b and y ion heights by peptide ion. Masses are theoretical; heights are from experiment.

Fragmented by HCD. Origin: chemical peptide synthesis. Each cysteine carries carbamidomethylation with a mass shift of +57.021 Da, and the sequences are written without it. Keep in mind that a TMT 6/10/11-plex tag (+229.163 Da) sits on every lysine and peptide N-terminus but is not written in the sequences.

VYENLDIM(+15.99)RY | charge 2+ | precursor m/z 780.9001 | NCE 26
1. 182.0812; 1 y1
2. 329.2386; 50 b1
3. 338.1823; 4 y2
4. 485.2177; 3 y3
5. 492.3019; 12 b2
6. 598.3018; 74 y4
7. 621.3445; 20 b3
8. 690.3632; 29 b9++
9. 735.3875; 17 b4
10. 826.4128; 2 y6
11. 848.4716; 10 b5
12. 940.4557; 9 y7
13. 963.4985; 100 b6
14. 1069.4983; 3 y8
15. 1076.5825; 15 b7
16. 1223.6179; 3 b8
17. 1232.5616; 21 y9

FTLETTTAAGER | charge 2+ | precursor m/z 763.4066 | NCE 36
1. 175.1190; 100 y1
2. 304.1616; 5 y2
3. 361.1830; 10 y3
4. 377.2386; 77 b1
5. 432.2201; 14 y4
6. 478.2863; 51 b2
7. 591.3704; 30 b3
8. 604.3049; 12 y6
9. 705.3526; 16 y7
10. 720.4130; 58 b4
11. 806.4003; 42 y8
12. 821.4606; 24 b5
13. 922.5083; 14 b6
14. 935.4429; 26 y9
15. 1023.5560; 11 b7
16. 1048.5270; 24 y10
17. 1094.5931; 10 b8
18. 1149.5746; 45 y11
19. 1165.6302; 8 b9
20. 1222.6517; 4 b10

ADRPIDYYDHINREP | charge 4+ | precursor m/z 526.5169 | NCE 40
1. 116.0706; 9 y1
2. 286.6713; 10 b3++
3. 301.2073; 4 b1
4. 383.2037; 9 y6++
5. 391.7397; 3 b5++
6. 401.2143; 5 y3
7. 416.2343; 11 b2
8. 449.2532; 69 b6++
9. 492.5754; 7 b10+++
10. 515.2573; 55 y4
11. 530.7849; 20 b7++
12. 572.3354; 2 b3
13. 603.7805; 2 y9++
14. 612.3165; 13 b8++
15. 628.3413; 44 y5
16. 661.2940; 2 y10++
17. 669.8300; 100 b9++
18. 738.3595; 7 b10++
19. 765.4002; 9 y6
20. 897.4991; 3 b6
21. 1223.6259; 1 b8
22. 1338.6527; 2 b9

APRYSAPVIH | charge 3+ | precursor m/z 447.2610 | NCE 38
1. 156.0768; 100 y1
2. 269.1608; 8 y2
3. 277.6842; 4 b3++
4. 301.2073; 7 b1
5. 359.2159; 1 b4++
6. 402.7319; 9 b5++
7. 438.2505; 33 b6++
8. 465.2820; 6 y4
9. 486.7769; 58 b7++
10. 536.3191; 32 y5
11. 592.8531; 3 b9++
12. 875.4937; 6 b6
13. 1071.6149; 8 b8

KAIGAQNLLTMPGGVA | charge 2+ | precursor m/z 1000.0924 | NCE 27
1. 400.2191; 84 y5
2. 531.2595; 17 y6
3. 587.4281; 4 b1
4. 627.9003; 31 b8++
5. 632.3073; 3 y7
6. 658.4652; 2 b2
7. 684.4424; 41 b9++
8. 734.9662; 100 b10++
9. 745.3913; 2 y8
10. 771.5493; 4 b3
11. 800.4865; 44 b11++
12. 877.5236; 7 b13++
13. 906.0343; 13 b14++
14. 955.5685; 28 b15++
15. 1027.6664; 2 b6
16. 1141.7094; 4 b7
17. 1254.7935; 7 b8
18. 1367.8774; 13 b9
19. 1468.9252; 12 b10
20. 1599.9657; 14 b11

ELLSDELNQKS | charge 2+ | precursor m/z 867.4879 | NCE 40
1. 359.2128; 100 b1
2. 463.3078; 22 y2
3. 472.2969; 59 b2
4. 585.3809; 29 b3
5. 591.3663; 13 y3
6. 672.4130; 8 b4
7. 688.3851; 3 y10++
8. 705.4092; 14 y4
9. 787.4399; 38 b5
10. 814.9666; 1 b10++
11. 818.4933; 7 y5
12. 916.4825; 20 b6
13. 947.5359; 7 y6
14. 1029.5665; 6 b7
15. 1062.5629; 3 y7
16. 1143.6095; 6 b8
17. 1149.5948; 6 y8
18. 1262.6790; 3 y9
19. 1271.6681; 2 b9

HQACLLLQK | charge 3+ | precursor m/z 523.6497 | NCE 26
1. 248.1475; 14 b2++
2. 252.6708; 3 y2++
3. 283.6660; 22 b3++
4. 309.2128; 3 y3++
5. 363.6814; 100 b4++
6. 367.2291; 9 b1
7. 376.2757; 38 y1
8. 420.2234; 40 b5++
9. 476.7654; 6 b6++
10. 495.2877; 7 b2
11. 504.3343; 61 y2

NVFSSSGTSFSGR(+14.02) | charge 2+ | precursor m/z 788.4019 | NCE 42
1. 189.1346; 33 y1
2. 246.1561; 6 y2
3. 333.1881; 4 y3
4. 344.2131; 100 b1
5. 443.2816; 41 b2
6. 480.2565; 5 y4
7. 567.2885; 6 y5
8. 590.3500; 21 b3
9. 668.3362; 2 y6
10. 677.3820; 13 b4
11. 725.3577; 5 y7
12. 764.4140; 8 b5
13. 812.3897; 6 y8
14. 851.4460; 6 b6
15. 899.4218; 5 y9
16. 908.4675; 7 b7
17. 986.4537; 7 y10
18. 1009.5152; 5 b8
19. 1096.5472; 3 b9
20. 1133.5222; 9 y11
21. 1232.5906; 4 y12
22. 1243.6156; 2 b10

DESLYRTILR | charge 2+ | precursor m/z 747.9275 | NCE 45
1. 175.1190; 100 y1
2. 288.2030; 10 y2
3. 345.1971; 55 b1
4. 401.2871; 9 y3
5. 474.2397; 37 b2
6. 497.2638; 9 b6++
7. 502.3347; 18 y4
8. 511.3113; 3 y8++
9. 547.7876; 3 b7++
10. 561.2718; 67 b3
11. 575.8326; 7 y9++
12. 604.3297; 6 b8++
13. 674.3558; 72 b4
14. 837.4192; 32 b5

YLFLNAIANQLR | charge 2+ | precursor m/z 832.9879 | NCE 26
1. 175.1190; 51 y1
2. 288.2030; 7 y2
3. 393.2336; 100 b1
4. 416.2616; 7 y3
5. 506.3176; 91 b2
6. 530.3045; 14 y4
7. 601.3416; 31 y5
8. 653.3860; 58 b3
9. 714.4257; 21 y6
10. 766.4701; 53 b4
11. 785.4628; 24 y7
12. 880.5130; 29 b5
13. 899.5057; 61 y8
14. 951.5501; 33 b6
15. 1012.5898; 48 y9
16. 1064.6342; 42 b7
17. 1135.6713; 22 b8
18. 1159.6582; 73 y10
19. 1272.7423; 60 y11
20. 1377.7728; 11 b10
21. 1490.8568; 20 b11

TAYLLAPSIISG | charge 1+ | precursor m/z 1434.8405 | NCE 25
1. 331.2179; 1 b1
2. 402.2550; 2 b2
3. 565.3184; 6 b3
4. 573.3243; 6 y6
5. 644.3614; 2 y7
6. 678.4024; 17 b4
7. 791.4865; 41 b5
8. 862.5236; 100 b6
9. 1046.6084; 4 b8
10. 1159.6924; 10 b9
11. 1272.7765; 13 b10
12. 1359.8085; 5 b11

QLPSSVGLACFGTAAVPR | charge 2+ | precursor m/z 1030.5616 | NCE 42
1. 175.1190; 8 y1
2. 272.1717; 15 y2
3. 358.2288; 100 b1
4. 371.2401; 3 y3
5. 442.2773; 4 y4
6. 471.3128; 25 b2
7. 513.3143; 7 y5
8. 614.3621; 2 y6
9. 655.3976; 3 b4
10. 671.3835; 4 y7
11. 742.4297; 6 b5
12. 818.4519; 4 y8
13. 841.4981; 3 b6
14. 898.5195; 8 b7
15. 978.4825; 3 y9
16. 1011.6036; 3 b8
17. 1049.5197; 3 y10
18. 1082.6407; 2 b9
19. 1219.6252; 5 y12
20. 1242.6714; 1 b10
21. 1318.6936; 1 y13
22. 1405.7256; 1 y14
23. 1492.7577; 1 y15
24. 1589.8104; 6 y16

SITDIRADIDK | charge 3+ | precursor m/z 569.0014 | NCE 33
1. 376.2757; 5 y1
2. 491.3027; 3 y2
3. 530.3217; 100 y7++
4. 531.3340; 11 b3
5. 551.3087; 6 b8++
6. 604.3867; 5 y3
7. 646.3609; 47 b4
8. 665.3642; 3 b10++
9. 790.4508; 2 y5

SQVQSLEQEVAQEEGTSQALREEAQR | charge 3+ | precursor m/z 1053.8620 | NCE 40
1. 175.1190; 82 y1
2. 252.1323; 1 y4++
3. 303.1775; 10 y2
4. 317.2022; 51 b1
5. 374.2146; 48 y3
6. 394.7041; 3 y6++
7. 445.2608; 100 b2
8. 451.2462; 2 y7++
9. 486.7647; 4 y8++
10. 503.2572; 27 y4
11. 544.3292; 66 b3
12. 550.7940; 4 y9++
13. 594.3100; 5 y10++
14. 632.2998; 24 y5
15. 644.8339; 3 y11++
16. 672.3878; 78 b4
17. 737.8658; 14 y13++
18. 759.4199; 76 b5
19. 788.4009; 3 y6
20. 802.3871; 3 y14++
21. 866.4164; 3 y15++
22. 872.5039; 47 b6
23. 901.4850; 2 y7
24. 901.9350; 8 y16++
25. 951.4692; 12 y17++
26. 1001.5465; 61 b7
27. 1015.9905; 3 y18++
28. 1080.0198; 7 y19++
29. 1100.5807; 3 y9
30. 1129.6051; 23 b8
31. 1144.5411; 6 y20++
32. 1187.6127; 2 y10
33. 1201.0831; 3 y21++
34. 1244.5991; 7 y22++
35. 1258.6477; 28 b9
36. 1288.6604; 3 y11
37. 1308.6284; 3 y23++
38. 1345.6819; 5 y12
39. 1357.7161; 8 b10
40. 1358.1626; 3 y24++
41. 1428.7532; 5 b11
42. 1474.7245; 3 y13
43. 1493.2335; 9 b25++